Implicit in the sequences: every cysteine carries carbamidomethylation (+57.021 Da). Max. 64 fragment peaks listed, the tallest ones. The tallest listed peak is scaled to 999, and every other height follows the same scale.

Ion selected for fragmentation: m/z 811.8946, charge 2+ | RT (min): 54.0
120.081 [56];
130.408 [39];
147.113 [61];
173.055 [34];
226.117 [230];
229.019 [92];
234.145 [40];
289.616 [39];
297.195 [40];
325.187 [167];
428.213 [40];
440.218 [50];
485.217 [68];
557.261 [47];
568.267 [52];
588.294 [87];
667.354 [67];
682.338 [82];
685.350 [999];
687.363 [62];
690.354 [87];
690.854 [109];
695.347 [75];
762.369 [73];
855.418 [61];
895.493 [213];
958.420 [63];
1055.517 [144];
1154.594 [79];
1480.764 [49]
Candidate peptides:
1) DGAPQVCPIPPEQSK [99%]
Modifications: only the fixed ones
Calculated monoisotopic mass: 1621.7770 Da
Bond coverage: 9 of 14
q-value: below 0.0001
From protein: Serine/threonine-protein kinase MRCK beta (CDC42BPB, Q9Y5S2)
Residues: 1069-1083
Order taken from the database: D1-G2, P4-Q5, P8-I9, P11-Q13
Identified fragments: 147.11 [y1], 173.06 [b2], 226.12 [internal PQ], 234.15 [y2], 325.19 [internal PQV], 485.22 [internal PQVC], 568.27 [b6], 588.29 [y5], 667.35 [y6-H2O], 685.35 [y6], 690.35 [y12++], 690.85 [y12++ M+1], 895.49 [y8], 1055.52 [y9], 1154.59 [y10]

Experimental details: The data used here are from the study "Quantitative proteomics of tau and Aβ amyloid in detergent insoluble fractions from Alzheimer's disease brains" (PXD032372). The sample material stems from Homo sapiens. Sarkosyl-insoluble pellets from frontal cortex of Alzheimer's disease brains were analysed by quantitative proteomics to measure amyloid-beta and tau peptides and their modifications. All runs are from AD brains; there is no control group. Conditions of this sample: material: frontal cortex; clinical group: Alzheimer's disease. The protease here was trypsin. Spectra were acquired by HCD fragmentation; the instrument was Orbitrap Eclipse.